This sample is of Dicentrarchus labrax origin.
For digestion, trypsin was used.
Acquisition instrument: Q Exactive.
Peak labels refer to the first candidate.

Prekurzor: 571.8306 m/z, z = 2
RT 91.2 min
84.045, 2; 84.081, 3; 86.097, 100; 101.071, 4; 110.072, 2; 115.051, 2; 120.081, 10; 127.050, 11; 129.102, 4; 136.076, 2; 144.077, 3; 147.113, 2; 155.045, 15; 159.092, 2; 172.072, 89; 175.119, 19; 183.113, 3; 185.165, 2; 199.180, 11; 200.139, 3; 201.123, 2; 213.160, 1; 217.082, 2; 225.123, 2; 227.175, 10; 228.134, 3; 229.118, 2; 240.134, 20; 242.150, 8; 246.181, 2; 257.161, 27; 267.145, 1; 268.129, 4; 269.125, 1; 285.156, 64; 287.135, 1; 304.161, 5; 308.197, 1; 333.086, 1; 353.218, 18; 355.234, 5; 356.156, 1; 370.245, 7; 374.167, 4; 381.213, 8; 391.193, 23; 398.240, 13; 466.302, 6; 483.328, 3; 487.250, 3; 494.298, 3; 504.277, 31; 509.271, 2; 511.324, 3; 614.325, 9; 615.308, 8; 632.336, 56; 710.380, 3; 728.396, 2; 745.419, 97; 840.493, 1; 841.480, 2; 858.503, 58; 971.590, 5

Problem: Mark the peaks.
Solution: 175.12 is y1, 304.16 is y2, 391.19 is y3, 504.28 is y4, 632.34 is y5, 745.42 is y6, 858.50 is y7, 971.59 is y8, 172.07 is b2, 285.16 is b3, 398.24 is b4, 511.32 is b5, 287.14 is y2-NH3, 374.17 is y3-NH3, 487.25 is y4-NH3, 614.33 is y5-H2O, 615.31 is y5-NH3, 728.40 is y6-NH3, 840.49 is y7-H2O, 841.48 is y7-NH3, 155.05 is b2-NH3, 267.15 is b3-H2O, 268.13 is b3-NH3, 381.21 is b4-NH3, 494.30 is b5-NH3, 144.08 is a2, 257.16 is a3, 370.25 is a4, 483.33 is a5, 183.11 is internal-LS-H2O, 199.18 is internal-IL-CO, 200.14 is internal-NI-CO, 201.12 is internal-LS, 217.08 is internal-SE, 227.18 is internal-IL, 228.13 is internal-NI, 242.15 is internal-LQ, 355.23 is internal-LLQ, 84.05 is imm(E-H2O), 86.10 is imm(L/I), 101.07 is imm(Q)

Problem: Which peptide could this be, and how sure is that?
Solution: GNILLQLSER
ID confidence: very high, 99%